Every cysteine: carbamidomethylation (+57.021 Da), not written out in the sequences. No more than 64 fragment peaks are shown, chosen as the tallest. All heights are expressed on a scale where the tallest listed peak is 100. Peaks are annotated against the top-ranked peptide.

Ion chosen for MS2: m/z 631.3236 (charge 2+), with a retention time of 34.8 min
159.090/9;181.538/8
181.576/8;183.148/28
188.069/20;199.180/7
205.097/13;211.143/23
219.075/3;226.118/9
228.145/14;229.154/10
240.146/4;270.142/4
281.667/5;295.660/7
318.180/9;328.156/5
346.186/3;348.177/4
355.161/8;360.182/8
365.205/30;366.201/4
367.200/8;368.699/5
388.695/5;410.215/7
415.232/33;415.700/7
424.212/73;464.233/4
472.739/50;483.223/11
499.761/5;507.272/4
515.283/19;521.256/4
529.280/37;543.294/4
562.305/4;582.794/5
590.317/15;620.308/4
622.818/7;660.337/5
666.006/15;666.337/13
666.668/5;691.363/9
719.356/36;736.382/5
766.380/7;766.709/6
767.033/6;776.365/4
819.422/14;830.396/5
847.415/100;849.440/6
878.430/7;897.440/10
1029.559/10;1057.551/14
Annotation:
205.097,y1 +W
318.180,y2 +L
415.232,y3 +P
543.294,y4 +Q
897.440,y7 +PQE
228.145,b2 +AR
365.205,b3 +H
590.317,b5 +PQ
295.660,b5^2+
719.356,b6 +E
360.182,b6^2+
847.415,b7 +Q
424.212,b7^2+
472.739,b8^2+ +P
1057.551,b9 +L
529.280,b9^2+
348.177,b3-17
830.396,b7-17
415.700,b7-17^2+
691.363,a6
819.422,a7
1029.559,a9
622.818,prec-17^2+
183.148,int. PL-28
211.143,int. PL
226.118,int. PQ
355.161,int. PQE
159.090,Imm-W
Leading candidate: ARHPQEQPLW [high]
Theoretical neutral mass: 1260.6364 Da | Bond coverage: 7 of 9 | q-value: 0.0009

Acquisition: Sampled organism(s): Homo sapiens. Sample details: material: tear fluid; extract: endogenous peptides (10 kDa filtrate). Prep note: protease digestion skipped. Instrument: Orbitrap Eclipse, HCD.